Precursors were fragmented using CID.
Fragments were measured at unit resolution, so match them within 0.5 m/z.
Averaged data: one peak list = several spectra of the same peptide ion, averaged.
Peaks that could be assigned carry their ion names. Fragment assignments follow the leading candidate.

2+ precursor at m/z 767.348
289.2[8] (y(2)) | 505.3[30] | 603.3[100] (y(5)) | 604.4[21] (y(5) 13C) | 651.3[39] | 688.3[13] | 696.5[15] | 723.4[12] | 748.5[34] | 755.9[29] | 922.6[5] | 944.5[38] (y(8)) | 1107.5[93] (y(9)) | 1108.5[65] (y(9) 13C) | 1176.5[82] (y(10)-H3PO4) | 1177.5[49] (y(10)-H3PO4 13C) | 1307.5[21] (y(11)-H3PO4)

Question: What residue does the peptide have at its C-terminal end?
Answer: The residue is arginine (R).

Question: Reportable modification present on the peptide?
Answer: Yes, the peptide bears phosphorylation on S3.

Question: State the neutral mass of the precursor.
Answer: First m/z − 1.00728, then × 2: 1532.681 Da.

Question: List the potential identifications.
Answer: KMS(+79.97)YNNIVTNNR (prob. 98%)

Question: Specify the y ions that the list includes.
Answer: y2, y5, y8 and y9.

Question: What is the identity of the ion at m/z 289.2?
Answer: At m/z 289.2 the ion is y(2), which denotes the last 2 residues (NR), charge 1+.

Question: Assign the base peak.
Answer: m/z 603.3 = y(5); the last 5 residues (VTNNR), charge 1+.